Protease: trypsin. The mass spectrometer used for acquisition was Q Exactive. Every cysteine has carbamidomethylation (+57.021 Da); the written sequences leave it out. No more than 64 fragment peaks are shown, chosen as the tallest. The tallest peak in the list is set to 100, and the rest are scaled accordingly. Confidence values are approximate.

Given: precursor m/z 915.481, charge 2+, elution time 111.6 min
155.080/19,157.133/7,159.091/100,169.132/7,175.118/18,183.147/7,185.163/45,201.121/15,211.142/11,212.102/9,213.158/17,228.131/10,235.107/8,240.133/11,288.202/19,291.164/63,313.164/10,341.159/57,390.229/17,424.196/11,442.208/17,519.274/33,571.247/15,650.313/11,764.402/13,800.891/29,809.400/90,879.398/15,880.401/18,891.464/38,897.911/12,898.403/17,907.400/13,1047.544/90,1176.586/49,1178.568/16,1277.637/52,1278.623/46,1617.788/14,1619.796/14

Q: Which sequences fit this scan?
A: VIPGWTEGVQLMEVGSK
Est. probability: 99%
Lower-ranked matches: none found

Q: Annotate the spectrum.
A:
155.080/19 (internal-PG),157.133/7 (unknown),159.091/100 (immonium W),169.132/7 (unknown),175.118/18 (unknown),183.147/7 (internal-IP-CO),185.163/45 (a2),201.121/15 (unknown),211.142/11 (internal-IP),212.102/9 (unknown),213.158/17 (b2),228.131/10 (internal-VQ),235.107/8 (unknown),240.133/11 (unknown),288.202/19 (unknown),291.164/63 (y3),313.164/10 (unknown),341.159/57 (internal-PGW),390.229/17 (y4),424.196/11 (unknown),442.208/17 (internal-PGWT),519.274/33 (y5),571.247/15 (internal-PGWTE),650.313/11 (y6),764.402/13 (unknown),800.891/29 (y15-NH3²⁺),809.400/90 (y15²⁺),879.398/15 (unknown),880.401/18 (unknown),891.464/38 (y8),897.911/12 (unknown),898.403/17 (unknown),907.400/13 (unknown),1047.544/90 (y10),1176.586/49 (y11),1178.568/16 (unknown),1277.637/52 (y12),1278.623/46 (unknown),1617.788/14 (y15),1619.796/14 (unknown)

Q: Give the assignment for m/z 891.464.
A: m/z 891.464, ion y8, the last 8 residues (QLMEVGSK), charge 1+.

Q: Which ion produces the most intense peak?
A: m/z 159.091 corresponds to immonium W, i.e. the immonium ion of tryptophan.

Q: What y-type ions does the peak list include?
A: y3, y4, y5, y6, y8, y10, y11, y12 and y15.

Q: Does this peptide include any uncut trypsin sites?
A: None present.